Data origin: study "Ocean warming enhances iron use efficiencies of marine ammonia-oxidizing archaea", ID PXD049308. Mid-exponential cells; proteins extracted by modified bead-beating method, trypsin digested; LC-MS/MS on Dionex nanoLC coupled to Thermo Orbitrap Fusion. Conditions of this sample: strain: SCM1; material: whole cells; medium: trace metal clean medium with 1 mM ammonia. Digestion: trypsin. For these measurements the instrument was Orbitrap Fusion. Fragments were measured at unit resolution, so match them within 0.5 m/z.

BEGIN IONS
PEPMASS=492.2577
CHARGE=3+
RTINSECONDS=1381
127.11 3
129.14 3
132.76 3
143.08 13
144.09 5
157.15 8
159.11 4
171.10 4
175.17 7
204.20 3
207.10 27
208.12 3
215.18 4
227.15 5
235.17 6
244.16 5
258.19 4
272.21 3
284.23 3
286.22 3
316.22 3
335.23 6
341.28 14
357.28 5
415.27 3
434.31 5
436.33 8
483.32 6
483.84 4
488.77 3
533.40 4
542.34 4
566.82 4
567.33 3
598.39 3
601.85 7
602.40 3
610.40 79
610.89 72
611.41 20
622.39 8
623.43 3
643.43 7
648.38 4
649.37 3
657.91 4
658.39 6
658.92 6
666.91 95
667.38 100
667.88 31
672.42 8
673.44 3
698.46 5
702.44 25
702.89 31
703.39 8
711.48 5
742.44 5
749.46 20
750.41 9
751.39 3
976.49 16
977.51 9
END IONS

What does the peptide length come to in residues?
Length: 12 residues.

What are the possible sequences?
AAISRPQEWFNR - 99%

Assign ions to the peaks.
143.08 (b2); 157.15 (y1-H2O); 159.11 (Imm-W); 175.17 (y1); 272.21 (y2-NH3); 436.33 (y3); 488.77 (y7++); 566.82 (y8++); 610.40 (y9++); 622.39 (y4); 623.43 (y4 isotope); 666.91 (y10++); 702.44 (y11++); 976.49 (y7); 977.51 (y7 isotope)

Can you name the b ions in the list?
b2.

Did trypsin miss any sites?
Zero missed sites.

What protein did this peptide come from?
ferredoxin--NADP(+) reductase (Nmar_0253, A9A321), residues 191 to 202.

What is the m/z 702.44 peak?
Peak m/z 702.44 -> y11++: the last 11 residues (AISRPQEWFNR), charge 2+.